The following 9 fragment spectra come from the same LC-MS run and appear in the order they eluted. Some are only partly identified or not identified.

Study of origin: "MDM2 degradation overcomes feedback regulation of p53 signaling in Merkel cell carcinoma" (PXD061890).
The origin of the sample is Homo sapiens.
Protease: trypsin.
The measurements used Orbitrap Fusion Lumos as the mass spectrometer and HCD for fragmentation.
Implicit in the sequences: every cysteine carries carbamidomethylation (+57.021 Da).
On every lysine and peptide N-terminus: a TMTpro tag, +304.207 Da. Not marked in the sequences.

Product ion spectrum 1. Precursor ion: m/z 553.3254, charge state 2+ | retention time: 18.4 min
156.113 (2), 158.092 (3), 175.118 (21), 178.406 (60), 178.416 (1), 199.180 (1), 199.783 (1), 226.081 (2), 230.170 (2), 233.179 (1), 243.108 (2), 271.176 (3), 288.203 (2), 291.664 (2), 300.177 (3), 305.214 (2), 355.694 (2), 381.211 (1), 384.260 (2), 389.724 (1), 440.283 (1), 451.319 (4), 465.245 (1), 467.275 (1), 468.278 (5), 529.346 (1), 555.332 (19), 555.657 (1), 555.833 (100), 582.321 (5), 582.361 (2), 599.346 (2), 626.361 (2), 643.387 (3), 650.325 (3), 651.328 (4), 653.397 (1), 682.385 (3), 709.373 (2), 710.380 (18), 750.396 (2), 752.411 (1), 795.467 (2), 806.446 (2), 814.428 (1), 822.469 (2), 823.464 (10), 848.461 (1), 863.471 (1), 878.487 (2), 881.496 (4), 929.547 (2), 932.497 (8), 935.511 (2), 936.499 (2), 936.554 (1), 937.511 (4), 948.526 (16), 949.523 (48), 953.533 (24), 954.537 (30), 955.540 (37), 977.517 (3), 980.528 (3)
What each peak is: -
Likeliest peptide: not identified
Neutral mass: 1104.636 Da

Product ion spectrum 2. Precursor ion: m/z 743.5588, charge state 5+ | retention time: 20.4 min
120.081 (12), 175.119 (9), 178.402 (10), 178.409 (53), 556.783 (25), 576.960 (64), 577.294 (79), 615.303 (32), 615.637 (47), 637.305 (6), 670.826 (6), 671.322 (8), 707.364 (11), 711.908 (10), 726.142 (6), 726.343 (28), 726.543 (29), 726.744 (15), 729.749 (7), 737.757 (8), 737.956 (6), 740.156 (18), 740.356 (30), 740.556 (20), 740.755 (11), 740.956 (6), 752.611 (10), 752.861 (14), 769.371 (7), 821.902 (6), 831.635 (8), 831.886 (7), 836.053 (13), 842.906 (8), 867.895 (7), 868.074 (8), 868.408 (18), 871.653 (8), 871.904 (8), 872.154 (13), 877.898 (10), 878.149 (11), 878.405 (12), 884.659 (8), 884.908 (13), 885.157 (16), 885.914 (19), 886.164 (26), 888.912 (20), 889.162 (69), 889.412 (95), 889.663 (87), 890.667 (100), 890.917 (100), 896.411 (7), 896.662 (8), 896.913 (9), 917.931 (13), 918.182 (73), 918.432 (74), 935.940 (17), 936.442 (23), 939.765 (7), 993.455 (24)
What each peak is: -
Likeliest peptide: unassigned
Neutral mass: 3712.758 Da

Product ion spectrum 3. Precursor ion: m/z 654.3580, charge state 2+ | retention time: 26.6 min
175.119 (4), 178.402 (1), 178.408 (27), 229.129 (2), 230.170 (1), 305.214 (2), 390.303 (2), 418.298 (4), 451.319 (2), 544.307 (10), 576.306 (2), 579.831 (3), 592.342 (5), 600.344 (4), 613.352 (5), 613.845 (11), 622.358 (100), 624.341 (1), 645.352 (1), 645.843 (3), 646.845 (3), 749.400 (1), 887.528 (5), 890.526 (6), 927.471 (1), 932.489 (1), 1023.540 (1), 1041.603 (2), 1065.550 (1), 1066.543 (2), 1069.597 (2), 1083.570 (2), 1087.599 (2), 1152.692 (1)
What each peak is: -
Likeliest peptide: unassigned
Neutral mass: 1306.701 Da

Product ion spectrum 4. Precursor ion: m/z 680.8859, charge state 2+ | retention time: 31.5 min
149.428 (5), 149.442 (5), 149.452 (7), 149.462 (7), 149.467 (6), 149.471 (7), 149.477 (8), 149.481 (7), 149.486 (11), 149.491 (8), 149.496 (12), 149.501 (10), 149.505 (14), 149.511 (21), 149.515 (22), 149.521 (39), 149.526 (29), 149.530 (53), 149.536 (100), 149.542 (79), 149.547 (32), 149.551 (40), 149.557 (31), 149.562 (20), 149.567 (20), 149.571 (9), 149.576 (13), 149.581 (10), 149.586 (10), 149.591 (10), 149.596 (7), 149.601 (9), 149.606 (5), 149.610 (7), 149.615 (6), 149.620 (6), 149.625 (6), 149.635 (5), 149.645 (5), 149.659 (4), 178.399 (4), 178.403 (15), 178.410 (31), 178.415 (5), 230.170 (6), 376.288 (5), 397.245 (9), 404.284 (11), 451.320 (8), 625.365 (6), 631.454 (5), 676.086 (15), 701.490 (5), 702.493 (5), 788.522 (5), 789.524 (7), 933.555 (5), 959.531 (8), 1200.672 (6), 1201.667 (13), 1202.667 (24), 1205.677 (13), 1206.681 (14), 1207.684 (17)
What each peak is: -
Likeliest peptide: unassigned
Neutral mass: 1359.757 Da

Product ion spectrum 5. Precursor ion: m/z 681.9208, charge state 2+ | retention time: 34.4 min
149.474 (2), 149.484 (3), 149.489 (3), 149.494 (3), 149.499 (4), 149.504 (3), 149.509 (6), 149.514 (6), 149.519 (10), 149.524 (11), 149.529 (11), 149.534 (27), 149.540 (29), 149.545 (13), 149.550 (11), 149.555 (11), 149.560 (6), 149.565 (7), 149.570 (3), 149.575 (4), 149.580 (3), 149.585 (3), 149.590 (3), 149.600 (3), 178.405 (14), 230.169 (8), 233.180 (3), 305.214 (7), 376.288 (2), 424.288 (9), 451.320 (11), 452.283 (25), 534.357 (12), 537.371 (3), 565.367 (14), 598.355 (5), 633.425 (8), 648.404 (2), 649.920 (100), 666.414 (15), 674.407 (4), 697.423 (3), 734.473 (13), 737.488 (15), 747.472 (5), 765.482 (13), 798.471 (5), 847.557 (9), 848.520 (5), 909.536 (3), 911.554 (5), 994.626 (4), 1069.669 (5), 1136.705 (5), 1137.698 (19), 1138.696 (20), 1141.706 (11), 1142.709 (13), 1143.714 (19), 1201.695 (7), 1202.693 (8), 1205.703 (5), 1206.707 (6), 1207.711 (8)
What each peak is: -
Likeliest peptide: not identified
Neutral mass: 1361.827 Da

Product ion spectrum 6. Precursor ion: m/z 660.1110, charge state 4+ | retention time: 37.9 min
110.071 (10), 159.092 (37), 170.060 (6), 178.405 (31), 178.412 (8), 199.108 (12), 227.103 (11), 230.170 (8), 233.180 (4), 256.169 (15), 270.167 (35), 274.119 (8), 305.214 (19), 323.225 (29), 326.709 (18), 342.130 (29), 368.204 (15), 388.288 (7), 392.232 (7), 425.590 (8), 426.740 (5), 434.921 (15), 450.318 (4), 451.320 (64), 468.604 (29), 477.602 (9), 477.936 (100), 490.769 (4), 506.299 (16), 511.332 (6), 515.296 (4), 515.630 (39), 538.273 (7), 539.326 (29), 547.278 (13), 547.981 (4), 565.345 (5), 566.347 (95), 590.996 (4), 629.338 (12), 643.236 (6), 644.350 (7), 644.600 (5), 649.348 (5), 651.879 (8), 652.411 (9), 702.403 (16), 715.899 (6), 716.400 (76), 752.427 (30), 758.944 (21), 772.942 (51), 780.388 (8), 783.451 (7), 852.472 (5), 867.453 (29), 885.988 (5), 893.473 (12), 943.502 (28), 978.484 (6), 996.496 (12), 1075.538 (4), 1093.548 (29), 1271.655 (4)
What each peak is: -
Likeliest peptide: unknown
Neutral mass: 2636.415 Da

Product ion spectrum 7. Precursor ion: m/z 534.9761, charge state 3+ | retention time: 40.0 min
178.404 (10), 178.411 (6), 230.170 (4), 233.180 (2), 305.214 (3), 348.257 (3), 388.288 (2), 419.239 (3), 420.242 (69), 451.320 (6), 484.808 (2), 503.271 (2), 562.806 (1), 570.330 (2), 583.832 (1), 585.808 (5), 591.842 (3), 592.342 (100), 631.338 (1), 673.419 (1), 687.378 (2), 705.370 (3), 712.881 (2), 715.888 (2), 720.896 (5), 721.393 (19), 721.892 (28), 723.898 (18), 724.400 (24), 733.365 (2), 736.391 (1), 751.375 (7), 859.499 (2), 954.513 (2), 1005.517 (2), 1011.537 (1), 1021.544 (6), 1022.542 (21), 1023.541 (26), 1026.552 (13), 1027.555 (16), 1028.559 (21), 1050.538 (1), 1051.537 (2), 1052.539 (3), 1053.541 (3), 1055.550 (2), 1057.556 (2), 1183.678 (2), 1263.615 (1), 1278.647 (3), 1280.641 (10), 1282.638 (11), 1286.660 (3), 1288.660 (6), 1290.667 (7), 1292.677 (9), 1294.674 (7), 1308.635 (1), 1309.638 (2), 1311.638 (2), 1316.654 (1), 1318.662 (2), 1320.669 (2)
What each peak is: -
Likeliest peptide: unknown
Neutral mass: 1601.906 Da

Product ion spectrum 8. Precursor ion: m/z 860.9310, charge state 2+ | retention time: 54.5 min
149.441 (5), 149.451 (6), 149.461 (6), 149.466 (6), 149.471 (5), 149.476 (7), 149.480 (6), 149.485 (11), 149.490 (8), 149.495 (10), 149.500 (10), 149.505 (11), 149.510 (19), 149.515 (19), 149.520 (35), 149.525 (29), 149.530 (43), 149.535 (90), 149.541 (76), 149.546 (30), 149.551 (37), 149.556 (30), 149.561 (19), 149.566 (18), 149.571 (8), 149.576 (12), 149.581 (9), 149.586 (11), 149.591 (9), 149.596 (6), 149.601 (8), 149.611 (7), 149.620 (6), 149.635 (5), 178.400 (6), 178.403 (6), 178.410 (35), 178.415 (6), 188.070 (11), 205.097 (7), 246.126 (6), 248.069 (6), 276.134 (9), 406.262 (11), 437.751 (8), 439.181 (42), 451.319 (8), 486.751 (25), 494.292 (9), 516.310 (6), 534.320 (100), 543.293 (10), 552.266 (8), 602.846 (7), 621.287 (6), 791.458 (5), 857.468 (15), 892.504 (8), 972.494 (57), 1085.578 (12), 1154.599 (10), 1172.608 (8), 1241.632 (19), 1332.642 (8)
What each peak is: -
Likeliest peptide: unassigned
Neutral mass: 1719.847 Da

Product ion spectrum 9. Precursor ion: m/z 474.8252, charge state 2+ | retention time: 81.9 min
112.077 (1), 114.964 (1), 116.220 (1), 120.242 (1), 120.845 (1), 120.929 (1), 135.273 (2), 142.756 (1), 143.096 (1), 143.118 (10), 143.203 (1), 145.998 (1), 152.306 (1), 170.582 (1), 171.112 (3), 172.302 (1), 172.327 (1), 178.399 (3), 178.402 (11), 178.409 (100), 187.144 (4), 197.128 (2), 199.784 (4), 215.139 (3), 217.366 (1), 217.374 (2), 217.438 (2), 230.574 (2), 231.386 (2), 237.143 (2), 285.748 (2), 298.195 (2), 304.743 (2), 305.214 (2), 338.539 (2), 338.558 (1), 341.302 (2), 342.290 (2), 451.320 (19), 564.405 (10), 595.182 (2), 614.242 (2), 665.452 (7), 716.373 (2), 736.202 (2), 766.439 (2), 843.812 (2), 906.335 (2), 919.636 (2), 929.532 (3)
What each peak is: -
Likeliest peptide: not identified
Neutral mass: 947.636 Da